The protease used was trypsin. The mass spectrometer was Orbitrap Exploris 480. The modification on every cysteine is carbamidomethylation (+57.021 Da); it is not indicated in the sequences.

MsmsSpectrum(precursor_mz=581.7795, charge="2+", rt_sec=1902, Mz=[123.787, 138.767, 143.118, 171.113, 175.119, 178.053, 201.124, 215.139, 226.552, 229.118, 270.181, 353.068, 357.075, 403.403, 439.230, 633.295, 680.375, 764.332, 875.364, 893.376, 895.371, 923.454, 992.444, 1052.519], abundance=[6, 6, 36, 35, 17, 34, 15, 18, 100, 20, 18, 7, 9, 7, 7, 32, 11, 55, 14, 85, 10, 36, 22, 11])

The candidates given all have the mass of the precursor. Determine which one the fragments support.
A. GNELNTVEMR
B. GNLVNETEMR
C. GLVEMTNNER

Result: C, GLVEMTNNER. Count the b and y ions that match: 1 for A, 1 for B and 7 for C.

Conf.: 0.99
Annotation: 175.119 y1+, 633.295 y5+, 764.332 y6+, 893.376 y7+, 992.444 y8+, 171.113 b2+, 270.181 b3+, 875.364 y7-H2O+, 143.118 a2+, 201.124 internal VE-CO, 229.118 internal VE